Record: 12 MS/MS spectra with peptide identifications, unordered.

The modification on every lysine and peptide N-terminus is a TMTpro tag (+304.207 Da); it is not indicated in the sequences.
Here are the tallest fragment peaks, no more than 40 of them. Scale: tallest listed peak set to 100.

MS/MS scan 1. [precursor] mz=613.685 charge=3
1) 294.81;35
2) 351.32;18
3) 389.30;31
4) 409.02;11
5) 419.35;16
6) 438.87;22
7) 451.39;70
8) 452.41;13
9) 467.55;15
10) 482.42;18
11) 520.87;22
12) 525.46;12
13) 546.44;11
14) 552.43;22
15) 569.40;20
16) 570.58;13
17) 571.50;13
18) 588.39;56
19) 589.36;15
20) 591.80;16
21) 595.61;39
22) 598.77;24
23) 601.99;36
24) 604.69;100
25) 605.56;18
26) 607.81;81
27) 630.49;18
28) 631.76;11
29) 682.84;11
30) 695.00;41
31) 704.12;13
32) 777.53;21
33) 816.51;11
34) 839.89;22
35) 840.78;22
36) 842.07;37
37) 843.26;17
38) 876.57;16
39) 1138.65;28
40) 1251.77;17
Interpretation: NPNFVFDIHK
ID confidence: very strong, 99%
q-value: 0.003
Fragment matches:
mz,ion
451.39,y(1)
588.39,y(2)
294.81,y(2) 2+
351.32,y(3) 2+
816.51,y(4)
409.02,y(4) 2+
482.42,y(5) 2+
419.35,b(1)
630.49,b(3)
777.53,b(4)
389.30,b(4) 2+
876.57,b(5)
438.87,b(5) 2+
1138.65,b(7)
1251.77,b(8)
695.00,b(9) 2+
571.50,y(2)-NH3
607.81,p-H2O 3+
452.41,y(1) 13C
589.36,y(2) 13C

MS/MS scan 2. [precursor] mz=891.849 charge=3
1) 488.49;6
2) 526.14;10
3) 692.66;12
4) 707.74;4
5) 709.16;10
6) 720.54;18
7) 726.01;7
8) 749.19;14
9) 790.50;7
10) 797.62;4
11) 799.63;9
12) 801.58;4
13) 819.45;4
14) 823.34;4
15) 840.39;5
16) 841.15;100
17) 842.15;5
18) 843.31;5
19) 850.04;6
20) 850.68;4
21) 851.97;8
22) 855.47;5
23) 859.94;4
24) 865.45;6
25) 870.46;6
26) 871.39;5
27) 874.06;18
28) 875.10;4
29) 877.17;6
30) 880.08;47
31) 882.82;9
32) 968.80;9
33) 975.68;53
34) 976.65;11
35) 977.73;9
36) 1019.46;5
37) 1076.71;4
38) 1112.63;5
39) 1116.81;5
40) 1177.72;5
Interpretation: TAPTPTAATPAVLTTPSAPATK
ID confidence: strong, 90%
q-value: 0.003
Fragment matches:
mz,ion
720.54,y(4)
975.68,y(7)
488.49,y(7) 2+
1076.71,y(8)
1177.72,y(9)
865.45,y(15) 2+
1116.81,b(9)
692.66,b(12) 2+
749.19,b(13) 2+
799.63,b(14) 2+
850.04,b(15) 2+
855.47,b(6)-H2O
790.50,b(14)-H2O 2+
841.15,b(15)-H2O 2+
968.80,b(18)-H2O 2+
976.65,y(7) 13C

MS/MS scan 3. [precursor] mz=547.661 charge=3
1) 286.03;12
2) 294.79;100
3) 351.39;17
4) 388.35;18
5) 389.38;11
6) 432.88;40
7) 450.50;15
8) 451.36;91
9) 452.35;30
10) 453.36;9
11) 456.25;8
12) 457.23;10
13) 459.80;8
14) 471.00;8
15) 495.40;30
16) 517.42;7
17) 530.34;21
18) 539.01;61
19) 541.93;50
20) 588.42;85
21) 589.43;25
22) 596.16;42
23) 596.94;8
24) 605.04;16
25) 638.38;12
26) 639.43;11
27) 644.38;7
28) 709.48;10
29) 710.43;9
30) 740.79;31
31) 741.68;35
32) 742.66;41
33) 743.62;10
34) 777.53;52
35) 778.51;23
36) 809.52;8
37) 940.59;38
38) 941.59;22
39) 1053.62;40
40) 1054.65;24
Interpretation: VLMEYIHK
ID confidence: very strong, 98%
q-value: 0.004 | From protein: Large ribosomal subunit protein eL19 (RpL19, P36241)
Fragment matches:
mz,ion
451.36,y(1)
588.42,y(2)
294.79,y(2) 2+
351.39,y(3) 2+
432.88,y(4) 2+
517.42,b(2)
777.53,b(4)
940.59,b(5)
471.00,b(5) 2+
1053.62,b(6)
596.16,b(7) 2+
541.93,p-H2O 3+
452.35,y(1) 13C
589.43,y(2) 13C
778.51,b(4) 13C
941.59,b(5) 13C
1054.65,b(6) 13C

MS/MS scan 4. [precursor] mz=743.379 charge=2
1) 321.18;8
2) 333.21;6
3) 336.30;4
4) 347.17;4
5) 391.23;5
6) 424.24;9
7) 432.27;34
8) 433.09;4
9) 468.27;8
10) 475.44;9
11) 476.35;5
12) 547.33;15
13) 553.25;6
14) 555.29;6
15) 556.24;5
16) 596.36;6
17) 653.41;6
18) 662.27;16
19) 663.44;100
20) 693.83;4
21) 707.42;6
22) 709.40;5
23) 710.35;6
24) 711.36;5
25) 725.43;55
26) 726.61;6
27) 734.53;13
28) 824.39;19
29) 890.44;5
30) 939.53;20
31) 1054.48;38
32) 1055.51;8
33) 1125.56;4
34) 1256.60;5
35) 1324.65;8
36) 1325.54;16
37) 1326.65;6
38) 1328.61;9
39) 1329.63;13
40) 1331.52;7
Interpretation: YQLDDDASVR
ID confidence: very strong, 99%
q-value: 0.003 | From protein: Voltage-dependent anion-selective channel (porin, Q94920)
Fragment matches:
mz,ion
432.27,y(4)
547.33,y(5)
662.27,y(6)
890.44,y(8)
468.27,b(1)
596.36,b(2)
709.40,b(3)
824.39,b(4)
939.53,b(5)
1054.48,b(6)
1125.56,b(7)
734.53,p-H2O 2+
433.09,y(4) 13C
1055.51,b(6) 13C

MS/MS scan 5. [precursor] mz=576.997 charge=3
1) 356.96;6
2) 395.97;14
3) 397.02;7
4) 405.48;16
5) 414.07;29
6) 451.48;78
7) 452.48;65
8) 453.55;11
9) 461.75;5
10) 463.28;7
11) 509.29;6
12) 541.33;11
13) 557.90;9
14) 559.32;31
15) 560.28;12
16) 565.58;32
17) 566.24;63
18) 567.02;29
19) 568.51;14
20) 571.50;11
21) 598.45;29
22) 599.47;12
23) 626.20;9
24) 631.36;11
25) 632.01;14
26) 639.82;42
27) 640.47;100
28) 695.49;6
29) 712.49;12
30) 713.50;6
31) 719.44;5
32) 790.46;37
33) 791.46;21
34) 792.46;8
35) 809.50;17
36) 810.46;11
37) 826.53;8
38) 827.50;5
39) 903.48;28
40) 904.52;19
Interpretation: ALDDAINNFK
ID confidence: very strong, 99%
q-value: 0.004 | From protein: T-complex protein 1 subunit theta (CCT8, Q7K3J0)
Fragment matches:
mz,ion
451.48,y(1)
598.45,y(2)
712.49,y(3)
356.96,y(3) 2+
826.53,y(4)
414.07,y(4) 2+
719.44,b(4)
790.46,b(5)
395.97,b(5) 2+
903.48,b(6)
509.29,b(7) 2+
566.24,b(8) 2+
639.82,b(9) 2+
695.49,y(3)-NH3
809.50,y(4)-NH3
599.47,y(2) 13C
713.50,y(3) 13C
791.46,b(5) 13C
827.50,y(4) 13C
904.52,b(6) 13C

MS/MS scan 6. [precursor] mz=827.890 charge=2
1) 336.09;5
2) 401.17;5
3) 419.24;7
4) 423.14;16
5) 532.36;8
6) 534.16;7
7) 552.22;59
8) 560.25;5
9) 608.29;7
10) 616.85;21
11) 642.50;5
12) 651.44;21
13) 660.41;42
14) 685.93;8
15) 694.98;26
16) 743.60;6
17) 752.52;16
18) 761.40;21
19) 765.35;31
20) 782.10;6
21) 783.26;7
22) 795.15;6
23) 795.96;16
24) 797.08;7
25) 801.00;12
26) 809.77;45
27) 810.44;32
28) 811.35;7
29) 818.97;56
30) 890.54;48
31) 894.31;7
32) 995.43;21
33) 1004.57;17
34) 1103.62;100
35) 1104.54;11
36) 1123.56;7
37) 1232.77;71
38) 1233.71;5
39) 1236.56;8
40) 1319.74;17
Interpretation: NLQTENVESSDD
ID confidence: very strong, 99%
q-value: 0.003 | From protein: Large ribosomal subunit protein eL31 (RpL31, Q9V597)
Fragment matches:
mz,ion
336.09,y(3)
423.14,y(4)
552.22,y(5)
651.44,y(6)
765.35,y(7)
894.31,y(8)
995.43,y(9)
1123.56,y(10)
1236.56,y(11)
419.24,b(1)
532.36,b(2)
660.41,b(3)
761.40,b(4)
890.54,b(5)
1004.57,b(6)
1103.62,b(7)
1232.77,b(8)
1319.74,b(9)
534.16,y(5)-H2O
642.50,b(3)-H2O
743.60,b(4)-H2O
818.97,p-H2O 2+
1104.54,b(7) 13C
1233.71,b(8) 13C

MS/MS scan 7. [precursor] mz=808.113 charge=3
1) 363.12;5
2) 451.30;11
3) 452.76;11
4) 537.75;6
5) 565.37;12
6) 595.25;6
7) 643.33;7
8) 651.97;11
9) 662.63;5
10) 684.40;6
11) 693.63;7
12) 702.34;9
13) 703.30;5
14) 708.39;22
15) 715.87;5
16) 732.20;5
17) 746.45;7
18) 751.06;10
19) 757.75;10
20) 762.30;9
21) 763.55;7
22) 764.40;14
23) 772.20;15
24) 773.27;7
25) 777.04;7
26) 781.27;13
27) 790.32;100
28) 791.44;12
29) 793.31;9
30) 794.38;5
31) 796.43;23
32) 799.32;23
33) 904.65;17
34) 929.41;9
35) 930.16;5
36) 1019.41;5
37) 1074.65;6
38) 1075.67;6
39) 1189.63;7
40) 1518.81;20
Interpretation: VAEELDIDLTDPELNK
ID confidence: strong, 90%
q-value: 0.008 | From protein: Igloo, isoform A (igl, Q7JPS2)
Fragment matches:
mz,ion
451.30,y(1)
565.37,y(2)
904.65,y(5)
452.76,y(5) 2+
1074.65,b(7)
1189.63,b(8)
595.25,b(8) 2+
651.97,b(9) 2+
702.34,b(10) 2+
1518.81,b(11)
929.41,b(14) 2+
790.32,y(4)-NH3
693.63,b(10)-H2O 2+
751.06,b(11)-H2O 2+
799.32,b(12)-H2O 2+
791.44,y(4)-NH3 13C

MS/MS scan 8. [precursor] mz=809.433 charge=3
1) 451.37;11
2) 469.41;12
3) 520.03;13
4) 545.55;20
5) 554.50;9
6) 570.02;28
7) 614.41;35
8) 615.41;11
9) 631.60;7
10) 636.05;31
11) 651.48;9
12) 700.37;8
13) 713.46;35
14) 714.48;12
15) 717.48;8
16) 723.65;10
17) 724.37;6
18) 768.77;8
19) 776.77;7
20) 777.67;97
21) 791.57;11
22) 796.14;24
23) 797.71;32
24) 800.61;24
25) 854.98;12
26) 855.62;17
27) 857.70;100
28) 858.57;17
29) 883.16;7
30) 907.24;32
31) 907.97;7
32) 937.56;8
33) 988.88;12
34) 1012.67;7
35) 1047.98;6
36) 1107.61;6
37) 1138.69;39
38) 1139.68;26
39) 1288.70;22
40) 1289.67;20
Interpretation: GANAVGYTSYPDNVVYK
ID confidence: strong, 90%
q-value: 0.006
Fragment matches:
mz,ion
451.37,y(1)
614.41,y(2)
713.46,y(3)
1138.69,y(7)
570.02,y(7) 2+
651.48,y(8) 2+
855.62,y(12) 2+
717.48,b(5)
937.56,b(7)
469.41,b(7) 2+
520.03,b(8) 2+
1288.70,b(10)
857.70,b(14) 2+
907.24,b(15) 2+
700.37,b(5)-NH3
1107.61,b(9)-H2O
554.50,b(9)-H2O 2+
636.05,b(10)-H2O 2+
615.41,y(2) 13C
714.48,y(3) 13C
1139.68,y(7) 13C
1289.67,b(10) 13C

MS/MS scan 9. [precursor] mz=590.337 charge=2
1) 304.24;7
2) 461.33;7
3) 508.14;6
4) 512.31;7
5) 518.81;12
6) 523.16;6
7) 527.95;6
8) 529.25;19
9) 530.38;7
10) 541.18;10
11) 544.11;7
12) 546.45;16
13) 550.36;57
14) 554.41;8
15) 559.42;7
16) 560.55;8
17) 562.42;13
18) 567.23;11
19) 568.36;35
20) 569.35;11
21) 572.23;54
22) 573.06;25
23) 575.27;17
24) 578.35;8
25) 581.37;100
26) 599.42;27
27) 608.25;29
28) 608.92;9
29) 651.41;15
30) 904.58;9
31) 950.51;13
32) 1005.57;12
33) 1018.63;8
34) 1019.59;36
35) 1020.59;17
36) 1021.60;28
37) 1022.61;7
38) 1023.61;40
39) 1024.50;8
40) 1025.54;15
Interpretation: GSTTPGVTR
ID confidence: strong, 95%
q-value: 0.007 | From protein: Protein 4.1 homolog (cora, Q9V8R9)
Fragment matches:
mz,ion
529.25,y(5)
550.36,b(3)
651.41,b(4)
904.58,b(7)
1005.57,b(8)
512.31,y(5)-NH3
581.37,p-H2O 2+
530.38,y(5) 13C

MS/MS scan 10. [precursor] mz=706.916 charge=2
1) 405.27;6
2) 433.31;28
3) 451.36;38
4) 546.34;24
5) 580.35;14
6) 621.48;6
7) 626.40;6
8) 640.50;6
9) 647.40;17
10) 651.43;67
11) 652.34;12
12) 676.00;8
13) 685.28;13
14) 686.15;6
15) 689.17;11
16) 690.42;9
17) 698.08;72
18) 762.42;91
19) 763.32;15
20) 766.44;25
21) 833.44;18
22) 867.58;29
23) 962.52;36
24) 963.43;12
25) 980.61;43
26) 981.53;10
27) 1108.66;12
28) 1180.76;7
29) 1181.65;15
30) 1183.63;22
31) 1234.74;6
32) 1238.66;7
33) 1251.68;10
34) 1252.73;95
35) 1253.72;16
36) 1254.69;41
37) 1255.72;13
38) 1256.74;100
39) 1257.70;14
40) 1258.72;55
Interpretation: QLTDAEK
ID confidence: very strong, 99%
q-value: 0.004 | From protein: Protein still life, isoform SIF type 1 (sif, P91621)
Fragment matches:
mz,ion
451.36,y(1)
580.35,y(2)
651.43,y(3)
766.44,y(4)
867.58,y(5)
980.61,y(6)
433.31,b(1)
546.34,b(2)
647.40,b(3)
762.42,b(4)
833.44,b(5)
962.52,b(6)
405.27,a(1)
698.08,p-H2O 2+
652.34,y(3) 13C
763.32,b(4) 13C
963.43,b(6) 13C
981.53,y(6) 13C

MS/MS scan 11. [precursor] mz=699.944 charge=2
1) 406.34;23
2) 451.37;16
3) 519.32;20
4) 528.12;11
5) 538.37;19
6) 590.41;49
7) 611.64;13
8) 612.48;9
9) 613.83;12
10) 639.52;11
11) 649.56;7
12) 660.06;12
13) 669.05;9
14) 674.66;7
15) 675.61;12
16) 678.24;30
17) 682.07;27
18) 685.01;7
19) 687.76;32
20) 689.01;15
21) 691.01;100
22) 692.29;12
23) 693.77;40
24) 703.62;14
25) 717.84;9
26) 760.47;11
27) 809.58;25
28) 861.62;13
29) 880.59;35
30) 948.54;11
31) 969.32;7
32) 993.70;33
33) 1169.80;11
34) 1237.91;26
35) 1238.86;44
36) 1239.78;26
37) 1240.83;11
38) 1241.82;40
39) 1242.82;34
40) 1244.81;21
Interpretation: TIALGTSK
ID confidence: very strong, 99%
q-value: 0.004
Fragment matches:
mz,ion
451.37,y(1)
538.37,y(2)
639.52,y(3)
809.58,y(5)
880.59,y(6)
993.70,y(7)
406.34,b(1)
519.32,b(2)
590.41,b(3)
703.62,b(4)
760.47,b(5)
861.62,b(6)
948.54,b(7)
691.01,p-H2O 2+

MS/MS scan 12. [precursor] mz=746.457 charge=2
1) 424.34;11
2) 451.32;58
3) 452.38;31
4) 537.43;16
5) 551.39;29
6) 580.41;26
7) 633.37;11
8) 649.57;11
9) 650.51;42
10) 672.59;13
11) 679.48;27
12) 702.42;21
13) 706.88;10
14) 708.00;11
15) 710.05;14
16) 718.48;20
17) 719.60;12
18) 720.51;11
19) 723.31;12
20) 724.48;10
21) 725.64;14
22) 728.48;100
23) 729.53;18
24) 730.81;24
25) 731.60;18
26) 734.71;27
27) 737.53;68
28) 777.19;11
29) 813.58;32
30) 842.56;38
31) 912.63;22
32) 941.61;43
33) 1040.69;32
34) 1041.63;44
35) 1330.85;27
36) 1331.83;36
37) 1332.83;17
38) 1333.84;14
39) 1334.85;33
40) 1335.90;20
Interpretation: FVVYVEK
ID confidence: very strong, 99%
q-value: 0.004 | From protein: GEO07453p1 (RpL26, Q9VVU2)
Fragment matches:
mz,ion
451.32,y(1)
580.41,y(2)
679.48,y(3)
842.56,y(4)
941.61,y(5)
1040.69,y(6)
551.39,b(2)
650.51,b(3)
813.58,b(4)
912.63,b(5)
1041.63,b(6)
424.34,a(1)
737.53,p-H2O 2+

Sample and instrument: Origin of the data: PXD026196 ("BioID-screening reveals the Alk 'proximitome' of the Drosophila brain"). Organism of origin: Drosophila melanogaster. Experimental condition: material: larval brain; extract: streptavidin pull-down of biotinylated proteins. Digestion enzyme: trypsin. Note that the data were acquired on Orbitrap Fusion Lumos with CID fragmentation. Low-resolution MS/MS; allow 0.5 m/z on fragment masses.